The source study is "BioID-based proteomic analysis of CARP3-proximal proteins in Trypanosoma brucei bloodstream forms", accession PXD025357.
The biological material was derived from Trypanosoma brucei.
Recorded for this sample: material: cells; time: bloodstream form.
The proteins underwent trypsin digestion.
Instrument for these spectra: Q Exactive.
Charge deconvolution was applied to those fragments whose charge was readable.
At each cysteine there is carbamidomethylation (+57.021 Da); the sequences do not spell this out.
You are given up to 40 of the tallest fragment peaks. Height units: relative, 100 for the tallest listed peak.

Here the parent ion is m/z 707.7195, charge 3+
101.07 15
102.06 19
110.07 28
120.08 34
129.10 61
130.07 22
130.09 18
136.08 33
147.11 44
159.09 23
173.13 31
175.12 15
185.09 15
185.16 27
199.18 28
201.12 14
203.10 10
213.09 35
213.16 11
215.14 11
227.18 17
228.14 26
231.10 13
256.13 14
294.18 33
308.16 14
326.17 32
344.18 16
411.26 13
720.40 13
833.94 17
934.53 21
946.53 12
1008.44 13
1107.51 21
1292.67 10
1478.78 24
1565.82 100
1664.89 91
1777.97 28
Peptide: ETIIVSSVDDKTLAQNIFK
ID confidence: secure, 99%
Formula: C94H157N23O32; Precursor mass error: +0.1 ppm; Cleavages seen: 10 of 18; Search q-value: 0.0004; Species: Trypanosoma brucei
Ions assigned: {"101.07": "Imm-Q", "102.06": "a(1)", "120.08": "Imm-F", "129.10": "y(1)-18", "130.09": "y(1)-17", "147.11": "y(1)", "185.16": "int(IV-28)", "199.18": "int(II-28)", "203.10": "a(2)", "213.09": "b(2)-18", "213.16": "int(IV)", "215.14": "int(TI)", "227.18": "int(II)", "228.14": "int(NI)", "231.10": "b(2)", "294.18": "y(2)", "326.17": "b(3)-18", "344.18": "b(3)", "720.40": "y(6)", "934.53": "y(8)", "1292.67": "y(11)", "1478.78": "y(13)", "1565.82": "y(14)", "1664.89": "y(15)", "1777.97": "y(16)"}